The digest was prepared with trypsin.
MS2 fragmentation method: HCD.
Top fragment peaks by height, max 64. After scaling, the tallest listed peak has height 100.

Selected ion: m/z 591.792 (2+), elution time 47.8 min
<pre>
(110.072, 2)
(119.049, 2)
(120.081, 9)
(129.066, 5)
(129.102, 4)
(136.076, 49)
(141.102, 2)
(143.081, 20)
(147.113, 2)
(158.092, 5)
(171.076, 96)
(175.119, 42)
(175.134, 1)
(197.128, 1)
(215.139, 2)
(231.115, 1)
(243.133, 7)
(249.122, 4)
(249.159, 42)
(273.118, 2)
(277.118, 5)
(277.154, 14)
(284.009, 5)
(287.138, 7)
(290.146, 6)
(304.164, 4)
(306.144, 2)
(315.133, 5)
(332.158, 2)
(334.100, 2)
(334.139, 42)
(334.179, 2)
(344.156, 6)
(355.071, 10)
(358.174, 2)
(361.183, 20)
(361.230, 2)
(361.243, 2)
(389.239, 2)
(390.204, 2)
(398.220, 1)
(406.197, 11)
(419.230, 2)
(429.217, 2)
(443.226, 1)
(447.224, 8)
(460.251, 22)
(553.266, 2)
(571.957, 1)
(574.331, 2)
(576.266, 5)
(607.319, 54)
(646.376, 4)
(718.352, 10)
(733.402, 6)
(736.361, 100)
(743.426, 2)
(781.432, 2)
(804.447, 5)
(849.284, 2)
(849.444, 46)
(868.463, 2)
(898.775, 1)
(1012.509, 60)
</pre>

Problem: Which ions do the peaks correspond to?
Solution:
mz,ion
120.08,imm F
136.08,imm Y
143.08,a(1)
158.09,y(1)-NH3
171.08,b(1)
175.12,y(1)
215.14,IE-CO internal
243.13,IE internal
249.12,EF-CO internal
249.16,YI-CO internal
273.12,y(2)-NH3
277.12,EF internal
277.15,YI internal
290.15,y(2)
304.16,y(5)²⁺
306.14,a(2)
334.14,b(2)
344.16,y(3)-NH3
361.18,y(3)
390.20,IEF internal
406.20,YIE internal
419.23,a(3)
429.22,b(3)-H2O
443.23,y(4)-NH3
447.22,b(3)
460.25,y(4)
553.27,YIEF internal
576.27,b(4)
607.32,y(5)
718.35,y(6)-H2O
736.36,y(6)
849.44,y(7)
1012.51,y(8)

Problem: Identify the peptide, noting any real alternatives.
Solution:
1. [+42.0106]-QYIEFVADR	0.99

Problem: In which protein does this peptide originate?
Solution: Ribonucleoside-diphosphate reductase subunit M2 B (RRM2B, Q7LG56), residues 284 to 292; number of other genes with the same peptide: 1.

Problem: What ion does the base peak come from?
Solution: The peak at m/z 736.361 comes from y(6), that is, the last 6 residues (EFVADR), charge 1+.

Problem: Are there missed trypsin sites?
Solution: Count: 0.

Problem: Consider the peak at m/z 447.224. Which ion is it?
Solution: m/z 447.224 is labelled b(3), which refers to the first 3 residues (QYI), charge 1+.